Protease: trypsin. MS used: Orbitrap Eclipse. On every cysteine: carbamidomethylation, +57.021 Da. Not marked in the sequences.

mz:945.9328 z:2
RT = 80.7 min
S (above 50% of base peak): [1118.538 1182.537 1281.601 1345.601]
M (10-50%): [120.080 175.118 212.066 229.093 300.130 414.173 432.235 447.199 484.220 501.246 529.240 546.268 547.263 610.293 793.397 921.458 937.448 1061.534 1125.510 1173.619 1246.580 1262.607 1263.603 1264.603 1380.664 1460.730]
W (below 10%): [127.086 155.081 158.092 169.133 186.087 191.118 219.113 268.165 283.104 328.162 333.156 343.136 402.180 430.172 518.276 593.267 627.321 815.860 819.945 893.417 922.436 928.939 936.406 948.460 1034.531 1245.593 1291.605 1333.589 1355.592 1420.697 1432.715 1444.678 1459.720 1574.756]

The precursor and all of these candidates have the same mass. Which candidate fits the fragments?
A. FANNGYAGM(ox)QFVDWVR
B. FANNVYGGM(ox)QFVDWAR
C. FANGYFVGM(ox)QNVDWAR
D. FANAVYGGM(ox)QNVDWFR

B

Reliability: near certain
Ion assignments: y1 175.118 | y3 432.235 | y4 547.263 | y6 793.397 | y7 921.458 | y9 1125.510 | y10 1182.537 | y11 1345.601 | y12 1444.678 | b2 219.113 | b3 333.156 | b4 447.199 | b5 546.268 | y1-NH3 158.092 | y10-CH4SO 1118.538 | y11-CH4SO 1281.601 | y12-CH4SO 1380.664 | b4-NH3 430.172 | b5-NH3 529.240 | a2 191.118 | a5 518.276 | ANN internal 300.130 | NNV internal 328.162 | immonium F 120.080